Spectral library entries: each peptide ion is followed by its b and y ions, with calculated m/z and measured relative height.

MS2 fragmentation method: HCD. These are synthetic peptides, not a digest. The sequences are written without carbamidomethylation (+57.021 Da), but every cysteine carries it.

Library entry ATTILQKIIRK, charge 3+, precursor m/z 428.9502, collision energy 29
147.11 3 y1 / 173.09 15 b2 / 265.19 2 y4²⁺ / 303.21 3 y2 / 329.24 2 y5²⁺ /
393.27 16 y6²⁺ / 416.30 10 y3 / 449.81 37 y7²⁺ / 506.36 28 y8²⁺ / 529.38 16 y4 /
556.88 100 y9²⁺ / 569.87 2 b10²⁺ / 607.40 40 y10²⁺ / 657.48 16 y5 / 785.54 12 y6 /
898.62 12 y7 / 1011.70 1 y8

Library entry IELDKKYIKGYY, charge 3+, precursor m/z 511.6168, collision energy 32
182.08 74 y1 / 243.13 59 b2 / 345.14 14 y2 / 356.22 3 b3 / 402.17 4 y3 /
467.76 5 y7²⁺ / 471.24 7 b4 / 530.26 24 y4 / 531.80 52 y8²⁺ / 566.34 2 b9²⁺ /
589.32 24 y9²⁺ / 594.85 3 b10²⁺ / 643.34 13 y5 / 645.86 82 y10²⁺ / 676.38 8 b11²⁺ /
710.38 100 y11²⁺ / 727.43 2 b6 / 806.41 18 y6 / 934.50 13 y7 / 1062.60 3 y8 /
1177.63 3 y9

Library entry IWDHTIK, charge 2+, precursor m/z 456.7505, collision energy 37
147.11 100 y1 / 260.20 15 y2 / 361.24 28 y3 / 498.30 38 y4 / 613.33 37 y5 /
653.30 12 b5 / 799.41 34 y6

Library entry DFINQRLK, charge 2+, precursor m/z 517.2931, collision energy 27
147.11 12 y1 / 260.20 5 y2 / 263.10 54 b2 / 329.70 6 y5²⁺ / 376.19 7 b3 /
386.25 60 y6²⁺ / 387.70 5 b6²⁺ / 416.30 7 y3 / 459.78 100 y7²⁺ / 490.23 2 b4 /
544.36 20 y4 / 658.40 84 y5 / 771.48 40 y6 / 774.39 6 b6 / 887.47 8 b7

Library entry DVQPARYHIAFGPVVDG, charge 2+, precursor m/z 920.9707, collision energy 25
215.10 9 b2 / 290.13 6 y3 / 343.16 10 b3 / 484.24 9 b8²⁺ / 486.26 27 y5 /
540.78 7 b9²⁺ / 543.28 38 y6 / 576.30 13 b10²⁺ / 649.84 17 b11²⁺ / 667.35 4 b6 /
678.35 28 b12²⁺ / 690.35 22 y7 / 726.87 15 b13²⁺ / 749.89 25 y14²⁺ / 761.38 25 y8 /
776.41 100 b14²⁺ / 813.92 8 y15²⁺ / 825.94 87 b15²⁺ / 830.42 7 b7 / 863.46 15 y16²⁺ /
874.47 7 y9 / 883.45 72 b16²⁺ / 967.47 15 b8 / 1011.53 4 y10 / 1080.56 35 b9 /
1151.60 24 b10 / 1174.59 2 y11 / 1298.66 23 b11 / 1355.69 11 b12 / 1498.78 2 y14

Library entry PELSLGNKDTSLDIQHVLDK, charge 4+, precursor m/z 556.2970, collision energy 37
147.11 63 y1 / 227.10 100 b2 / 262.14 45 y2 / 306.18 9 y5²⁺ / 340.19 27 b3 /
375.22 43 y3 / 426.75 12 y7²⁺ / 427.22 16 b4 / 474.29 27 y4 / 477.75 6 b9²⁺ /
484.26 5 y8²⁺ / 528.27 15 b10²⁺ / 540.81 10 y9²⁺ / 571.79 6 b11²⁺ / 584.32 8 y10²⁺ /
611.35 52 y5 / 628.33 8 b12²⁺ / 634.85 11 y11²⁺ / 654.35 5 b18³⁺ / 685.84 15 b13²⁺ /
692.36 7 y12²⁺ / 711.37 11 b7 / 739.41 24 y6 / 841.94 6 y15²⁺ / 852.49 15 y7 /
898.48 5 y16²⁺ / 942.00 6 y17²⁺ / 967.52 25 y8 / 1167.64 11 y10 / 1383.71 6 y12